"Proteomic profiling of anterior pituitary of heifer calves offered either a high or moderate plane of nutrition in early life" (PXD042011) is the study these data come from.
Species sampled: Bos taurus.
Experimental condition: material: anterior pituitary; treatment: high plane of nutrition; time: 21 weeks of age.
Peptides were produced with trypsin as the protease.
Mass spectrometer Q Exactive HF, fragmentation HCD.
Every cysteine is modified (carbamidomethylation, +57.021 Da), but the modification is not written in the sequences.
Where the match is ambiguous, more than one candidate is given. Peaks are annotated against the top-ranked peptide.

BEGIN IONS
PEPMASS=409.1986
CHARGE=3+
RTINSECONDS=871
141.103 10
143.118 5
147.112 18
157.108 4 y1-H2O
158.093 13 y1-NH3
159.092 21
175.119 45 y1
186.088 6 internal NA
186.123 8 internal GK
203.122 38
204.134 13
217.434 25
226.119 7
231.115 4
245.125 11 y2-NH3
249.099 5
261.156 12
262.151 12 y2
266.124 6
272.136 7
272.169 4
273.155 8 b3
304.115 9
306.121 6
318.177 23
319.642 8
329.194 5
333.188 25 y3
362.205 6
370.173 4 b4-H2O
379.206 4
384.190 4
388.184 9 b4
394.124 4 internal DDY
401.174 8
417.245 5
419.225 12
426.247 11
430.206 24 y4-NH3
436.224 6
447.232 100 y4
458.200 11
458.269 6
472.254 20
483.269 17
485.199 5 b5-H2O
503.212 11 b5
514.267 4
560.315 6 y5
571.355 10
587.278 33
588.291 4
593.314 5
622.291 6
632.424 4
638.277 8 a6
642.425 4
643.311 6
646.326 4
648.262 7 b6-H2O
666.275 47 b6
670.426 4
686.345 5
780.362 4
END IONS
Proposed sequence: SGKDDYINASR
Estimated confidence: very strong, 99%
Modifications: none | Elemental formula: C50H80N16O20 | Bonds covered: 8 of 10 | Organism: Bos taurus